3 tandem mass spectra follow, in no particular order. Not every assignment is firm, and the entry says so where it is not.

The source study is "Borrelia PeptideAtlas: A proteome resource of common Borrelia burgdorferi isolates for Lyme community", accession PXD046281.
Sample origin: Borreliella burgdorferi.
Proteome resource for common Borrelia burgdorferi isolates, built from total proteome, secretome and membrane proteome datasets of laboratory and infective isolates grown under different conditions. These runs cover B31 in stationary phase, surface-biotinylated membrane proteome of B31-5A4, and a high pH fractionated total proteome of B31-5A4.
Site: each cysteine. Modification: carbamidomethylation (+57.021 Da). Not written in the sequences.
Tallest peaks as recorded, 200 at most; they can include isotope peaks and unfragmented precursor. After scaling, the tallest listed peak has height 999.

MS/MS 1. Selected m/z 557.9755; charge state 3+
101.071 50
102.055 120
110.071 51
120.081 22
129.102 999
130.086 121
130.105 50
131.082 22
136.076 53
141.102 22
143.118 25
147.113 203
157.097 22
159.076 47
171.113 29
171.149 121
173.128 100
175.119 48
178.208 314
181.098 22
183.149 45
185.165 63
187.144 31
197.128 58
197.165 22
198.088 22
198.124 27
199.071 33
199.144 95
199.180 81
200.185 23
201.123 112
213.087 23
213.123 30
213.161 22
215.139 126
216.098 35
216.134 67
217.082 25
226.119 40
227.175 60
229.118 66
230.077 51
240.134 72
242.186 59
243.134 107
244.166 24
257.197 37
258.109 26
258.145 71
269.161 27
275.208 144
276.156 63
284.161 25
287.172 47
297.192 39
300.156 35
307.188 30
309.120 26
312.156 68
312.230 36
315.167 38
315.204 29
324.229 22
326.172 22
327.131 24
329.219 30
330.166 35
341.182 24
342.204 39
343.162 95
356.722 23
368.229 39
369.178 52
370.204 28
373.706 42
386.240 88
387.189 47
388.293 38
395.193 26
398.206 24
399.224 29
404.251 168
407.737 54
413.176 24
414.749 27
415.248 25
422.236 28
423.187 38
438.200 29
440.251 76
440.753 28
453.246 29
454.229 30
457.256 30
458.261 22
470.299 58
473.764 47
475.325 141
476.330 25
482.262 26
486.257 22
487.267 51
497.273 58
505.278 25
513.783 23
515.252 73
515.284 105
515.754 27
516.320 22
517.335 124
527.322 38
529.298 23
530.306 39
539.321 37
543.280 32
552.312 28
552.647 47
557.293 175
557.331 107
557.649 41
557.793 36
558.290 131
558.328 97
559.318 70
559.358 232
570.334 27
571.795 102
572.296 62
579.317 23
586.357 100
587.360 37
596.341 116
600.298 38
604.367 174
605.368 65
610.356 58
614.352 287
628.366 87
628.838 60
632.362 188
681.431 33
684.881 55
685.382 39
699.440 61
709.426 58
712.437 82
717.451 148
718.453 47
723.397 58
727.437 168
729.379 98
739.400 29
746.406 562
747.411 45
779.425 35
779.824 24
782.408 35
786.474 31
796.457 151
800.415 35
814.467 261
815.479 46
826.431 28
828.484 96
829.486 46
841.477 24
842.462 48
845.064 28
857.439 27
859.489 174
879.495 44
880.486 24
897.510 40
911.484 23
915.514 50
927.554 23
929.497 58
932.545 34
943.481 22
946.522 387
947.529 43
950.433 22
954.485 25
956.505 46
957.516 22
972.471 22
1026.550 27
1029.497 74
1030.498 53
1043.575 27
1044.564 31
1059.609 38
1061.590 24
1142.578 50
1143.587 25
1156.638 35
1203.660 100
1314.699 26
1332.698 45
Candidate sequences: {"IN(deam)NKNIINNN(deam)LEKK as its M+1 isotope": 0.45, "IN(deam)NKNININN(deam)LEKK as its M+1 isotope": 0.45}
Neutral mass: 1670.905 Da (M+1 peak)
Peak identities (best match): 102.06 [imm. E] | 129.10 [y1-H2O] | 130.09 [y1-NH3] | 130.11 [y1-H2O iso1] | 147.11 [y1] | 201.12 [a2] | 229.12 [b2] | 257.20 [y2-H2O] | 275.21 [y2] | 315.17 [a3] | 341.18 [b6-NH3²⁺] | 343.16 [b3] | 373.71 [y6²⁺] | 386.24 [y3-H2O] | 404.25 [y3] | 453.25 [b4-H2O] | 454.23 [b4-NH3] | 486.26 [N(deam)LEK internal] | 487.27 [y8²⁺] | 517.34 [y4] | 557.65 [precursor³⁺] | 614.35 [y5-H2O] | 632.36 [y5] | 729.38 [y6-NH3] | 746.41 [y6] | 747.41 [y6 iso1] | 956.51 [y8-NH3] | 957.52 [y8-NH3 iso1]

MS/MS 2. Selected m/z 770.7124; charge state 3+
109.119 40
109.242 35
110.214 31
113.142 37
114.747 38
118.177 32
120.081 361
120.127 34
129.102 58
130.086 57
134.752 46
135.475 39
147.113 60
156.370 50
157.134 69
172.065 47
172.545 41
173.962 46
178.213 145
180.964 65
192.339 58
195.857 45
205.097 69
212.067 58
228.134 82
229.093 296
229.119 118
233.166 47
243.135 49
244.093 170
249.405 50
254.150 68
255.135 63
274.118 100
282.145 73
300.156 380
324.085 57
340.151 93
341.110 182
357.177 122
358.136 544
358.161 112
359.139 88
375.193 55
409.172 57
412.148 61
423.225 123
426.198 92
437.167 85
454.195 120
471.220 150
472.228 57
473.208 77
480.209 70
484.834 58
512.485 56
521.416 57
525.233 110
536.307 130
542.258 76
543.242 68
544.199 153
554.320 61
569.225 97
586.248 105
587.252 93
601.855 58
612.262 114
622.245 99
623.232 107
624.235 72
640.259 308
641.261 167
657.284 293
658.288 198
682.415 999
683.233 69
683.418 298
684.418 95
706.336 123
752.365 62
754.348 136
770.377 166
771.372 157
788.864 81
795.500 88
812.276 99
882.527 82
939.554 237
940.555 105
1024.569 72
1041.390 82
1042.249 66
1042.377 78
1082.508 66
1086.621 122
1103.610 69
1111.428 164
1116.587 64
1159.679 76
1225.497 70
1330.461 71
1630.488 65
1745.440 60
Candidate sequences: no peptide assigned
Neutral mass: 2309.115 Da

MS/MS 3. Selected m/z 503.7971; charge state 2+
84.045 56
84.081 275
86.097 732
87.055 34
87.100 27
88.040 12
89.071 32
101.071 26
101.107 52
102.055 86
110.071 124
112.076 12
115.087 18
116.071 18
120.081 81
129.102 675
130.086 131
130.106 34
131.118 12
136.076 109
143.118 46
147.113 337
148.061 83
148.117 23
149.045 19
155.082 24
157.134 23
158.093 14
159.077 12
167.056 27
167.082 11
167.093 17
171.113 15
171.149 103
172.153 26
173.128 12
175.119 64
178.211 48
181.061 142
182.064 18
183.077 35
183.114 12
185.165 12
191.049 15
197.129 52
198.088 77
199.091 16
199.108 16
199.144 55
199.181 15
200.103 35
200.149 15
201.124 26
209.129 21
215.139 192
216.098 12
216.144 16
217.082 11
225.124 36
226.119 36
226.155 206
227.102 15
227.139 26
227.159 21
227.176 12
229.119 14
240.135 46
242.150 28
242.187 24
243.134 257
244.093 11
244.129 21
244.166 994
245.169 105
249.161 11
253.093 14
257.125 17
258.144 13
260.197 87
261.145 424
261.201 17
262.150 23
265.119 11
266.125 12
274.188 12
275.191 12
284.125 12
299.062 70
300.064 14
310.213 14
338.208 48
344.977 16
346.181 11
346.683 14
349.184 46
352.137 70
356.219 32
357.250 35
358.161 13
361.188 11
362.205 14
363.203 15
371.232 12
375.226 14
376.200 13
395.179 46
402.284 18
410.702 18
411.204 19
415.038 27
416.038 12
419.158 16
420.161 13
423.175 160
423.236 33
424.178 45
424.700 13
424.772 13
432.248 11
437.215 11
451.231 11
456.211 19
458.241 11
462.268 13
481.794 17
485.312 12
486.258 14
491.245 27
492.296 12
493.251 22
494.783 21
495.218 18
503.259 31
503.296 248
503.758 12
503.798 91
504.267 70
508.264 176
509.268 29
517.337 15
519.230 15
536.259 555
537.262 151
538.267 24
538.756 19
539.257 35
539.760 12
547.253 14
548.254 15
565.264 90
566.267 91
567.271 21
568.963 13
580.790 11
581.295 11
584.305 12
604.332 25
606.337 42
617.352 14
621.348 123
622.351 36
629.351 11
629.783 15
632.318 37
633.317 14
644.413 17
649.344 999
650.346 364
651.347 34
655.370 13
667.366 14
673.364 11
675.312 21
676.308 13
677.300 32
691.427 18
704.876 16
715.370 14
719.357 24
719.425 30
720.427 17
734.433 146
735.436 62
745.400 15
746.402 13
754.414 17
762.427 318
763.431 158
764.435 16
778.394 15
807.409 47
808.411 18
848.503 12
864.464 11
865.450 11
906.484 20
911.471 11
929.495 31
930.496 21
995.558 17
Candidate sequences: not identified
Neutral mass: 1005.580 Da